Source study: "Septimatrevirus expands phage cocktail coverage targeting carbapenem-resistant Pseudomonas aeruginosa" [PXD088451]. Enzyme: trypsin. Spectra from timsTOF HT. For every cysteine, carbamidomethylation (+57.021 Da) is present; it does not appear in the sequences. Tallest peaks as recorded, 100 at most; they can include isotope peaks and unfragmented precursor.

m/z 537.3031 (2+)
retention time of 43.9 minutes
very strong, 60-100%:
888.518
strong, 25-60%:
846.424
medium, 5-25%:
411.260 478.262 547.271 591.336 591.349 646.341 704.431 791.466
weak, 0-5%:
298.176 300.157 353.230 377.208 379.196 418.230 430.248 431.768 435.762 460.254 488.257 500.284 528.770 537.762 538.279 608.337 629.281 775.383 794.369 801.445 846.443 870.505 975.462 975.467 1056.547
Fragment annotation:
478.262	y4
591.349	y5 +L
704.431	y6 +I
791.466	y7 +S
888.518	y8 +P
460.254	y4-H2O
870.505	y8-H2O
435.762	y8-H2O++
500.284	y9-NH3++
298.176	int PSI
411.260	int PSIL
Sequence: GQPSILTTTR
Probability: 0.99
Mods: none
Molecular formula: C45H80N14O16
Precursor error: +3.7 ppm
Intensity explained: 61%
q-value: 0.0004
Likely co-fragmented peptide: VEAEVEAEAK/2 at m/z 537.77, with b3 300.157, y4 418.230, y5 547.271, y6 646.341, y7 775.383, y8 846.424, y9 975.467